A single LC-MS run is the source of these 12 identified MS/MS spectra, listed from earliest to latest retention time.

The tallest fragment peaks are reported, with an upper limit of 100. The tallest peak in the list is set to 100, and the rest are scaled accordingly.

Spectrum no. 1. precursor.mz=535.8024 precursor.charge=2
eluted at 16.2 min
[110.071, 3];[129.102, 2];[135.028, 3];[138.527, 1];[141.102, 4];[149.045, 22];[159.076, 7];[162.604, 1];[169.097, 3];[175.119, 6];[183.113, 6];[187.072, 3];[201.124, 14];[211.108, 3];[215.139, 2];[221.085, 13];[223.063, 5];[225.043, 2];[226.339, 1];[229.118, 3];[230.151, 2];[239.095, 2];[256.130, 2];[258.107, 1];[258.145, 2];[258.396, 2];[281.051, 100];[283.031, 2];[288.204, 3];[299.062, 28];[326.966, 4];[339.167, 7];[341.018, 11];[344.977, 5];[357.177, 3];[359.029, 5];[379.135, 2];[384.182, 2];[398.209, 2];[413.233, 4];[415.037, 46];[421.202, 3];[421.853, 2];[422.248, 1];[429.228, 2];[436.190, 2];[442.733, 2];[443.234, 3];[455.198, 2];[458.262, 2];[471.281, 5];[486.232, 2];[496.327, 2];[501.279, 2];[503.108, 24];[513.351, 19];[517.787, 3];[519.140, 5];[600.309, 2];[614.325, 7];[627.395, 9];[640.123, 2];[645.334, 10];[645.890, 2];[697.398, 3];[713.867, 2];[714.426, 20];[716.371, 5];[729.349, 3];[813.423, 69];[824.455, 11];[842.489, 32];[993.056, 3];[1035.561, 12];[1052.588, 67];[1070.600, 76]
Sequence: EVQSNPKIR
Match confidence: near certain, 99%
Precursor mass error: +2.1 ppm | Source protein: Cleavage and polyadenylation specificity factor subunit 3 (CPSF3, Q9UKF6) | Organism: Homo sapiens | Observed mass: 1069.590 Da | Order not shown by the fragments: P6-K7
Ions assigned:
ion	m/z
parent+	1070.600
y7+	842.489
y6+	714.426
y4+	513.351
a2+	201.124
y5+	627.395
b3-H2O+	339.167
y1+	175.119
y8++	471.281
y7-NH3++	413.233
y6-NH3+	697.398
b2-H2O+	211.108
y2+	288.204
b3+	357.177
b2+	229.118
y4-NH3+	496.327

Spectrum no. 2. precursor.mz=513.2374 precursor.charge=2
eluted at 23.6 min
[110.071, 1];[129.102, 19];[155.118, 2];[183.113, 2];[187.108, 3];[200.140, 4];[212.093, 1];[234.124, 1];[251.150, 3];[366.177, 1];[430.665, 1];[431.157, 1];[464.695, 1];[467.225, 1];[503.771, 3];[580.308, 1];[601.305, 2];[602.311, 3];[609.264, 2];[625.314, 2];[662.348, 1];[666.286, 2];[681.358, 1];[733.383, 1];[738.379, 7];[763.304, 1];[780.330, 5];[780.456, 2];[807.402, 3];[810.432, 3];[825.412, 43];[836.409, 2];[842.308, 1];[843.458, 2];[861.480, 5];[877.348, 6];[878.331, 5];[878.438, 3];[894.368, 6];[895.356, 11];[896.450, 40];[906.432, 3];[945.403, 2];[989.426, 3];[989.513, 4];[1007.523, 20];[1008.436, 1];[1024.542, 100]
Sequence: IHDENGNNL
Match confidence: very likely, 90%
Precursor mass error: +2.8 ppm | Source protein: Synphilin-1 (SNCAIP, Q9Y6H5) | Organism: Homo sapiens | Observed mass: 1024.460 Da | Order not shown by the fragments: I1-H2, E4-N5
Ions assigned:
ion	m/z
y8-NH3+	895.356
b8-NH3+	877.348
b8+	894.368
b7+	780.330
b2+	251.150
b5+	609.264
b6+	666.286
b7-NH3+	763.304
imm(H)	110.071
b3+	366.177
Probable co-eluting peptide: KASGTLREY, 2+, precursor 512.77. Ions: b2+ 200.140, y3+ 467.225, y4+ 580.308, y5+ 681.358, y6+ 738.379, y7+ 825.412, y8+ 896.450

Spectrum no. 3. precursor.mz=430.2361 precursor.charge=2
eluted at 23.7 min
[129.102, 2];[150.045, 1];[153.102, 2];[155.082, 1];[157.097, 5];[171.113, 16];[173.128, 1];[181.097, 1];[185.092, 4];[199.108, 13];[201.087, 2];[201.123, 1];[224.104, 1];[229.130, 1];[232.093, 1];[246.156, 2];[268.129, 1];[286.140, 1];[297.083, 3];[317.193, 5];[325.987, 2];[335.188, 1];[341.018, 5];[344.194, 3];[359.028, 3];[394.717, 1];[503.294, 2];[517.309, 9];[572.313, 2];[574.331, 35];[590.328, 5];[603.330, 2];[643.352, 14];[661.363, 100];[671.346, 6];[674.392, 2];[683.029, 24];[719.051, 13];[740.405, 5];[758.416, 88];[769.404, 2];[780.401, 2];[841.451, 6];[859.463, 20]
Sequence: TPSGSLARA
Match confidence: near certain, 99%
Precursor mass error: +2.0 ppm | Source protein: Coronin-1B (CORO1B, Q9BR76) | Organism: Homo sapiens | Observed mass: 858.458 Da | Order not shown by the fragments: S5-L6, R8-A9
Ions assigned:
ion	m/z
y7+	661.363
y8+	758.416
y6+	574.331
parent+	859.463
a2+	171.113
y7-H2O+	643.352
b2+	199.108
y5+	517.309
int. PS-CO	157.097
y8-H2O+	740.405
y3+	317.193
int. PS	185.092
y2+	246.156
b2-H2O+	181.097
y2-NH3+	229.130
int. SL-CO	173.128
b3+	286.140
b3-H2O+	268.129
int. SGS	232.093
int. SL	201.123

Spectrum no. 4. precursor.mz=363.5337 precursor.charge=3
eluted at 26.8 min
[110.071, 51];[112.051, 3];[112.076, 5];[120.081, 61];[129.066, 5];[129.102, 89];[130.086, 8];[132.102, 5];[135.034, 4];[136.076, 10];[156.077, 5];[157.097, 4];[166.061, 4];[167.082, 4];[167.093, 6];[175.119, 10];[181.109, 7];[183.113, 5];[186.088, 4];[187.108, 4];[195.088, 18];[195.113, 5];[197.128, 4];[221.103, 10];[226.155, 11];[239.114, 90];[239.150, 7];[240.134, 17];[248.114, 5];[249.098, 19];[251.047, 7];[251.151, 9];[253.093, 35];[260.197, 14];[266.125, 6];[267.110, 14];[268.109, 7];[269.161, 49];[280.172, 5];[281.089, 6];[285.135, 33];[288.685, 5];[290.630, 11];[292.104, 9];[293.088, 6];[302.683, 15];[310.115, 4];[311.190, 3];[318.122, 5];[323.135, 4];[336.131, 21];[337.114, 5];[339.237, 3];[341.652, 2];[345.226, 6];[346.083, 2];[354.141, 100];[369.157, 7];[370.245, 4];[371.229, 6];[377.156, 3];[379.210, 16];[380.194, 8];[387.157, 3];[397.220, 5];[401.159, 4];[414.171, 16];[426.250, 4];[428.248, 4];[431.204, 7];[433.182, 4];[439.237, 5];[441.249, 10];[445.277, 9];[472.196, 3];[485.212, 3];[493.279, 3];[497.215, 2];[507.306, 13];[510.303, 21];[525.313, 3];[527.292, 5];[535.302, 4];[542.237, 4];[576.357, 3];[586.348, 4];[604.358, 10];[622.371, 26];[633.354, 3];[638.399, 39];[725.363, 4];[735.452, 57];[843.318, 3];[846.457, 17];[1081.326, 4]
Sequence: THDPKLQHL
Match confidence: near certain, 99%
Precursor mass error: +1.7 ppm | Source protein: Transforming acidic coiled-coil-containing protein 2 (TACC2, O95359) | Organism: Homo sapiens | Observed mass: 1087.579 Da | Order not shown by the fragments: T1-H2
Ions assigned:
ion	m/z
b3+	354.141
b2+	239.114
y6+	735.452
imm(H)	110.071
y2+	269.161
y5+	638.399
y4+	510.303
b3-H2O+	336.131
y3-H2O+	379.210
int. KLQH	507.306
b2-H2O+	221.103
int. PKLQH	604.358
y2-H2O+	251.151
y3-NH3+	380.194
y1+	132.102
y3+	397.220
int. KLQ	370.245
b4-H2O+	433.182
int. PKL	339.237
y4-NH3+	493.279
y5-NH3++	311.190

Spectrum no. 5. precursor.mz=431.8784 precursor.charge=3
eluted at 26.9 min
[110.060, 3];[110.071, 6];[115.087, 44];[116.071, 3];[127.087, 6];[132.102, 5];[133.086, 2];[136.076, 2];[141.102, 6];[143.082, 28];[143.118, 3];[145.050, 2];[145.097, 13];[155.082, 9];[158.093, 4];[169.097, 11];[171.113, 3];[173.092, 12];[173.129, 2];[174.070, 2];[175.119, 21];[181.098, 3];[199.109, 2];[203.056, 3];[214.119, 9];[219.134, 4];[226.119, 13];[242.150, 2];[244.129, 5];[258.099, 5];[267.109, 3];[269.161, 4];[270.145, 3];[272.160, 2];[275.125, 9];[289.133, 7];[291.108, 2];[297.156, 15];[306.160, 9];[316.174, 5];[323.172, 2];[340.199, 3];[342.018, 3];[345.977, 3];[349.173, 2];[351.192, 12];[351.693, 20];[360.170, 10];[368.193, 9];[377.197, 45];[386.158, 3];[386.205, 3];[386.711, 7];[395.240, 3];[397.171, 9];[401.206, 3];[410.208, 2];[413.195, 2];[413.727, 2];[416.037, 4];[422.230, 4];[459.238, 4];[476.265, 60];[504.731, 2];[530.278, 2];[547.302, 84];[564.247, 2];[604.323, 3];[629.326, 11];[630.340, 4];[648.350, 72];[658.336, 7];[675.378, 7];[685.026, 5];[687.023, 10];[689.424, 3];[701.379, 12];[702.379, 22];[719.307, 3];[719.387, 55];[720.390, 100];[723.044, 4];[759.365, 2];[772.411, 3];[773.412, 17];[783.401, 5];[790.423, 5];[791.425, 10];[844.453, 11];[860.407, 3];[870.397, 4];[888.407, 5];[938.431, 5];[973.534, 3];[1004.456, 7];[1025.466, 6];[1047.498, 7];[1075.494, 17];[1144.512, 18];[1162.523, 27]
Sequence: HHEESVREASL
Match confidence: very likely, 90%
Precursor mass error: +1.9 ppm | Observed mass: 1292.613 Da | Order not shown by the fragments: S5-V6, R7-E8
Ions assigned:
ion	m/z
b10+	1162.523
b10-H2O+	1144.512
b9+	1075.494
b2+	275.125
a9+	1047.498
b8+	1004.456
imm(H)	110.071
y1+	132.102
y2+	219.134
b3-H2O+	386.158
b4++	267.109
b6+	719.307
y4-H2O+	401.206
y3-H2O+	272.160

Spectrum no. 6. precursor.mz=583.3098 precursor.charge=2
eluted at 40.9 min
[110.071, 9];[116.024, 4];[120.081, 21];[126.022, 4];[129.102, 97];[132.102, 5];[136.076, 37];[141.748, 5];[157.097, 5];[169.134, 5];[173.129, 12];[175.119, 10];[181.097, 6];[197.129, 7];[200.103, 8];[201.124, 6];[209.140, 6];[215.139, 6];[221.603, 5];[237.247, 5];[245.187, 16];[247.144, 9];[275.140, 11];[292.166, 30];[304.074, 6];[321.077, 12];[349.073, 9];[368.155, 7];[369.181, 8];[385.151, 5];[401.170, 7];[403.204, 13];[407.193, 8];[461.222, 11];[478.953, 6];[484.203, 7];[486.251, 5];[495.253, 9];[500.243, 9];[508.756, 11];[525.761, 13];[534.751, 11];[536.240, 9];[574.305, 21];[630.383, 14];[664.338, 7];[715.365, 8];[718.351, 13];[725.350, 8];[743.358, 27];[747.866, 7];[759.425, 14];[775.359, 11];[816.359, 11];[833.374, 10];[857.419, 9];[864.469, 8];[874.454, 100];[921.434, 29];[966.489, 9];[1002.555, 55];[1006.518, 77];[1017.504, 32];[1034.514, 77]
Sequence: YKDEKEQLI
Match confidence: near certain, 99%
Precursor mass error: +2.1 ppm | Source protein: Ubiquitin carboxyl-terminal hydrolase 39 (USP39, Q53GS9) | Organism: Homo sapiens | Observed mass: 1164.605 Da | Order not shown by the fragments: E6-Q7
Ions assigned:
ion	m/z
y7+	874.454
b8+	1034.514
a8+	1006.518
y8+	1002.555
imm(Y)	136.076
b2+	292.166
b7+	921.434
parent-H2O++	574.305
y2+	245.187
y6+	759.425
y5+	630.383
b2-NH3+	275.140
b6-H2O+	775.359
b8-H2O++	508.756
b7++	461.222
b4+	536.240
y7-NH3+	857.419
b3+	407.193
b5+	664.338
y1+	132.102

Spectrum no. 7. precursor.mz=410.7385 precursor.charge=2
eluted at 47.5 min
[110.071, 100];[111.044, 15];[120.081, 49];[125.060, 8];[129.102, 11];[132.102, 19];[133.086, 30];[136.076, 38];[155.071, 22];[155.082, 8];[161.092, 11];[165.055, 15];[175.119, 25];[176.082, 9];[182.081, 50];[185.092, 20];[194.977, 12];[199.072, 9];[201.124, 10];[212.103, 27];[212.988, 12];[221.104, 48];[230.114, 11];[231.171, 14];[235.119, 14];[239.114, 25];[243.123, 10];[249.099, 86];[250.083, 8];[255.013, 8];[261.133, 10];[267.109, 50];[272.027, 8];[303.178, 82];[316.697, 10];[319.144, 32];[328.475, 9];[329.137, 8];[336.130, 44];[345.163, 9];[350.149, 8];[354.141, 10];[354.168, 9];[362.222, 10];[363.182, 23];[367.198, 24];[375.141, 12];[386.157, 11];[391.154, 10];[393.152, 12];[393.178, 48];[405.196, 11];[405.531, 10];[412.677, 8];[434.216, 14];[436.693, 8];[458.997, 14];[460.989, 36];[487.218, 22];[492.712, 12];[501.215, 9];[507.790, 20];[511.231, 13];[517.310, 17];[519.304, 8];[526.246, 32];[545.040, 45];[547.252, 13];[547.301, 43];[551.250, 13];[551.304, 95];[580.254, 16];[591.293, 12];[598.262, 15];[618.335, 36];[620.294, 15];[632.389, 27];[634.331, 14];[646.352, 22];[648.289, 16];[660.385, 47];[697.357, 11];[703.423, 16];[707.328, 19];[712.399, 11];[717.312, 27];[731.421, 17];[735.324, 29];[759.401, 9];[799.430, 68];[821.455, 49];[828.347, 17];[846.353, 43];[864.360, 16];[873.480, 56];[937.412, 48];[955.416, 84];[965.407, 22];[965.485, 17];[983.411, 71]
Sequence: GPHAALLAA
Match confidence: very likely, 90%
Precursor mass error: +2.6 ppm | Source protein: Polyamine deacetylase HDAC10 (HDAC10, Q969S8) | Organism: Homo sapiens | Observed mass: 819.462 Da | Order not shown by the fragments: G1-P2, H3-A4
Ions assigned:
ion	m/z
imm(H)	110.071
b7+	660.385
b6+	547.301
a7+	632.389
b4+	363.182
b8+	731.421
a8+	703.423
b5+	434.216
y2+	161.092
b2+	155.082
a6+	519.304
Probable co-eluting peptide: EHSPFHEHVL, 3+, precursor 411.20. Ions: y1+ 132.102, y2+ 231.171, b2+ 267.109, b3+ 354.141, b5+ 598.262, y5+ 634.331, b6+ 735.324, b7+ 864.360, y8+ 965.485

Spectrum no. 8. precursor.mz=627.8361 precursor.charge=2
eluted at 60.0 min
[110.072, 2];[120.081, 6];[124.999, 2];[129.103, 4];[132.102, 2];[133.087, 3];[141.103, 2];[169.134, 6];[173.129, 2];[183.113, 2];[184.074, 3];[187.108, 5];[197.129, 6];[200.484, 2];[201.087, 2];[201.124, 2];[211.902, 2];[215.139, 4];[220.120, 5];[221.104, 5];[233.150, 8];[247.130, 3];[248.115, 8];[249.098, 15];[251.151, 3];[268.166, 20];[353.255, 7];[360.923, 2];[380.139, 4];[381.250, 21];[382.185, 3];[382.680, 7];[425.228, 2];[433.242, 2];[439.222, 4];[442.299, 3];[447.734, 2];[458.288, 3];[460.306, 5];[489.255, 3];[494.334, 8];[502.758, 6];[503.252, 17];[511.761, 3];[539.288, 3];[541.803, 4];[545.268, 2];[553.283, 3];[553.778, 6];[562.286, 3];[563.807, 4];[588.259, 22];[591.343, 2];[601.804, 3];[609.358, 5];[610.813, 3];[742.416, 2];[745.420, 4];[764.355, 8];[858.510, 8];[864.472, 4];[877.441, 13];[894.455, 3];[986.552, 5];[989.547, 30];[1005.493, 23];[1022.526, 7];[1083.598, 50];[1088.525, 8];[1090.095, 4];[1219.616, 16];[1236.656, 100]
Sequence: QHMIRDIQTL
Match confidence: near certain, 99%
Precursor mass error: +2.1 ppm | Source protein: Large proline-rich protein BAG6 (BAG6, P46379) | Organism: Homo sapiens | Observed mass: 1253.658 Da | Order not shown by the fragments: R5-I7
Ions assigned:
ion	m/z
y8+	989.547
b8-NH3+	1005.493
b8-NH3++	503.252
b2-NH3+	249.098
b7-NH3+	877.441
y7+	858.510
b6-NH3+	764.355
b2-H2O+	248.115
y2+	233.150
b8+	1022.526
b6-NH3++	382.680
b9-NH3++	553.778
b8-H2O++	502.758
y2-H2O+	215.139
y9++	563.807
b7-NH3++	439.222
b3-NH3+	380.139
y6+	745.420
b7+	894.455
b9-H2O++	553.283
b8++	511.761
b6-H2O++	382.185
b9++	562.286
b7++	447.734
y1+	132.102
imm(H)	110.072

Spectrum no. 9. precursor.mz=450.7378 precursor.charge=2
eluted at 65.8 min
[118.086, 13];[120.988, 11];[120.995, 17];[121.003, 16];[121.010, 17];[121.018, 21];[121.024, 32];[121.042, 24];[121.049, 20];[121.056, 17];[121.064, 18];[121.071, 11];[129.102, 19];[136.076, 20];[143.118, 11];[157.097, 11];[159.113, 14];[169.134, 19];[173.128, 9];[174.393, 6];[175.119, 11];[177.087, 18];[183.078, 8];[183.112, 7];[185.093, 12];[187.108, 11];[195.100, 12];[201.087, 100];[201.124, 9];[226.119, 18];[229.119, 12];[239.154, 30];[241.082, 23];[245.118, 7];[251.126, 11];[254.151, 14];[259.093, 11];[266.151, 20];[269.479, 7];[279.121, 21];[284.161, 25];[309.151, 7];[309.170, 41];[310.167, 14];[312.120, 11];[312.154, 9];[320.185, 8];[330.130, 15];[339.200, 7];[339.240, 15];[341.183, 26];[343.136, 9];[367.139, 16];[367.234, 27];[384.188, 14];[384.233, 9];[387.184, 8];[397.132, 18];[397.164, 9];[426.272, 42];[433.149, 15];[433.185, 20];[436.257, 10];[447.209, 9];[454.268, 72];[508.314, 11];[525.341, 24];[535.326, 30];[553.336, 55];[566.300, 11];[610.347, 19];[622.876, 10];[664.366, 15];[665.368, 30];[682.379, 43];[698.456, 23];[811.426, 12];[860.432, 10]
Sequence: SPVGLVEEA
Match confidence: near certain, 99%
Precursor mass error: +1.1 ppm | Source protein: Sesquipedalian-2 (PHETA2, Q6ICB4) | Organism: Homo sapiens | Observed mass: 899.461 Da | Order not shown by the fragments: S1-P2
Ions assigned:
ion	m/z
y2-H2O+	201.087
b5+	454.268
b6+	553.336
b7+	682.379
a5+	426.272
b6-H2O+	535.326
int. PVGL	367.234
b4+	341.183
b3+	284.161
a6+	525.341
b3-H2O+	266.151
y3-H2O+	330.130
b7-H2O+	664.366
int. PVG	254.151
b8+	811.426
b2+	185.093
a2+	157.097
b5-H2O+	436.257
y4+	447.209

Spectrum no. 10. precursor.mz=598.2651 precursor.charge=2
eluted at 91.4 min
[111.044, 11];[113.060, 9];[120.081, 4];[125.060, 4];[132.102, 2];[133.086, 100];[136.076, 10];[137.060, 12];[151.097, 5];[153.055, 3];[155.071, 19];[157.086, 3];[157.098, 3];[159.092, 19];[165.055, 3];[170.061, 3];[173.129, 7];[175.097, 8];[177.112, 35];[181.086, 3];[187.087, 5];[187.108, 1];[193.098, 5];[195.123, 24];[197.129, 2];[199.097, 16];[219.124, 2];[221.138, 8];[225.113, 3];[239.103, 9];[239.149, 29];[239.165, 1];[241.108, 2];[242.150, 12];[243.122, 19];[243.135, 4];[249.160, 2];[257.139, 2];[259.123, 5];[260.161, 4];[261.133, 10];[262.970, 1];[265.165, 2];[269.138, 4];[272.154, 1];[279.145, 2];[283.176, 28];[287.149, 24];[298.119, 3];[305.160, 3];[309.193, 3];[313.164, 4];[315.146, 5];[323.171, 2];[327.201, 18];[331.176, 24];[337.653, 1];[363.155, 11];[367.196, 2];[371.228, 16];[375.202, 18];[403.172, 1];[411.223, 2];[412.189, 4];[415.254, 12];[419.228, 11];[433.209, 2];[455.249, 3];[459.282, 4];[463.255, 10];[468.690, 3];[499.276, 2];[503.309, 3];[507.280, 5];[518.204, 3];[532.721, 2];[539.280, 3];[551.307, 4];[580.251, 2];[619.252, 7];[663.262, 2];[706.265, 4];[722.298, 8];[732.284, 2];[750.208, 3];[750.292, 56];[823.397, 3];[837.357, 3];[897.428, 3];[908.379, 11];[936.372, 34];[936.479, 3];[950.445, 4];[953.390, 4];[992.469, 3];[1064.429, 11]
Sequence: MRDDTMWQL
Match confidence: near certain, 99%
Precursor mass error: -0.4 ppm | Source protein: Pleckstrin homology domain-containing family A member 5 (PLEKHA5, Q9HAU0) | Organism: Homo sapiens | Observed mass: 1194.516 Da | Order not shown by the fragments: M1-R2
Ions assigned:
ion	m/z
b6+	750.292
b7+	936.372
imm(W)	159.092
y2-H2O+	242.150
y7+	908.379
b8+	1064.429
a6+	722.298
b5+	619.252
y2+	260.161
y2-NH3+	243.135
b4+	518.204
b7++	468.690
y1+	132.102
b6-H2O+	732.284
b8++	532.721

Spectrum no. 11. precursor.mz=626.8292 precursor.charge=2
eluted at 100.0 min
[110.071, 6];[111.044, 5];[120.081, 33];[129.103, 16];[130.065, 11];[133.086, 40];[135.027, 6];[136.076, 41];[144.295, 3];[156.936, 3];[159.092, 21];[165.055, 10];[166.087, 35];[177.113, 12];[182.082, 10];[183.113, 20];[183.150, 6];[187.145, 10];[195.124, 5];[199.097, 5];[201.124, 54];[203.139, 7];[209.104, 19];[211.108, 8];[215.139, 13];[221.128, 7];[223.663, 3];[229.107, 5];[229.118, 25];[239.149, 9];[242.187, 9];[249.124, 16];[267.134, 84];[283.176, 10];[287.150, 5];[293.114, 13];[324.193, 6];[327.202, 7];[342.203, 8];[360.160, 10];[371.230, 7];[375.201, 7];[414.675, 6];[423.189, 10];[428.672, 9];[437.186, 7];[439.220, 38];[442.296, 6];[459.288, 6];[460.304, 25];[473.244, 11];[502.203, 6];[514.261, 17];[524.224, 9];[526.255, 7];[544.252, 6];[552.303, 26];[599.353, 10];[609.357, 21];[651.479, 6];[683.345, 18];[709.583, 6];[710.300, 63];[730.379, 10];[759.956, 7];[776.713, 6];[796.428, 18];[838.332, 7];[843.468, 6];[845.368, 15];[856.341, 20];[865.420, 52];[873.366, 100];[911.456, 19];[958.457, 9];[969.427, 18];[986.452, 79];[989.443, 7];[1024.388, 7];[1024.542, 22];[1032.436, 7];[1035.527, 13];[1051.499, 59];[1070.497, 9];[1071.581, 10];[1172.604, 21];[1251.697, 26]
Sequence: EVIDLMIKEY
Match confidence: near certain, 99%
Precursor mass error: +1.4 ppm | Source protein: PHD finger protein 10 (PHF10, Q8WUB8) | Organism: Homo sapiens | Observed mass: 1251.644 Da | Order not shown by the fragments: E1-V2, K8-E9
Ions assigned:
ion	m/z
a2+	201.124
imm(Y)	136.076
y3+	439.220
y4+	552.303
b2+	229.118
y8+	1024.542
y7+	911.456
y6+	796.428
y5+	683.345
y2-H2O+	293.114
int. IDLM	473.244
y1+	182.082
b9+	1071.581
int. DLM	360.160
b3+	342.203
b2-H2O+	211.108
int. IKE	371.230
b3-H2O+	324.193

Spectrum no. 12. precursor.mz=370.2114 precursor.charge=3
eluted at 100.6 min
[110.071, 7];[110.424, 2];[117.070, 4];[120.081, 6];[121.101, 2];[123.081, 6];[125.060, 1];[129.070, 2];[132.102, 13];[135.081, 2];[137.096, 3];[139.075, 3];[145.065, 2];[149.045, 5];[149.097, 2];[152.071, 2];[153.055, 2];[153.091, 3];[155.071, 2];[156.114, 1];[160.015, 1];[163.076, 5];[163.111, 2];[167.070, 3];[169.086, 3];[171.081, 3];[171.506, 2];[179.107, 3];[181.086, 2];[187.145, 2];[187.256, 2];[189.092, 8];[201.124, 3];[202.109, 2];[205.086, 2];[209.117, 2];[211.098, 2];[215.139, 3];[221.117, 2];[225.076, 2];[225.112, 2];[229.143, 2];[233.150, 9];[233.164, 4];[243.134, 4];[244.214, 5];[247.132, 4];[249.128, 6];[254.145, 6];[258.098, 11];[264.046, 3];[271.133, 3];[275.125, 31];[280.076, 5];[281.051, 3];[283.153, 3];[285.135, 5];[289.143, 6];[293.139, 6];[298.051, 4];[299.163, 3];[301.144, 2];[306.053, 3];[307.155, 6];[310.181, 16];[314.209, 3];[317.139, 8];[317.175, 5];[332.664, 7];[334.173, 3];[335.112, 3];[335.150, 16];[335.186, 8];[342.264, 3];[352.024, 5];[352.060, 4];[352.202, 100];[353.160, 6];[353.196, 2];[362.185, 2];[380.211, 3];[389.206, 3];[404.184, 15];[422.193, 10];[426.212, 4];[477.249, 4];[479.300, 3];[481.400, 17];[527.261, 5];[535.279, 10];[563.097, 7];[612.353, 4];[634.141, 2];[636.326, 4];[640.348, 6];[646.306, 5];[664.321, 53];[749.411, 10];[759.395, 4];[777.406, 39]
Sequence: HHFLELVTL
Match confidence: near certain, 99%
Precursor mass error: +4.2 ppm | Source protein: Protein virilizer homolog (VIRMA, Q69YN4) | Organism: Homo sapiens | Observed mass: 1107.612 Da | Order not shown by the fragments: none
Ions assigned:
ion	m/z
b5+	664.321
b6+	777.406
b2+	275.125
b3-H2O+	404.184
y1+	132.102
b4+	535.279
b3+	422.193
a6+	749.411
y2+	233.150
imm(H)	110.071
b5++	332.664
imm(F)	120.081
int. HFLE	527.261
b5-H2O+	646.306
a5+	636.326
b6-H2O+	759.395
a2+	247.132
b6++	389.206
y3-H2O+	314.209
y2-H2O+	215.139

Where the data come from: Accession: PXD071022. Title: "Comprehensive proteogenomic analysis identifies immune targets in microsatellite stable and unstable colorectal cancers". The sample was obtained from Homo sapiens. Sample details: material: primary tumor tissue (colon); clinical group: colorectal adenocarcinoma; extract: HLA class I peptides (W6/32 immunoprecipitation). Digestion enzyme: none used. Instrument used: Orbitrap Ascend.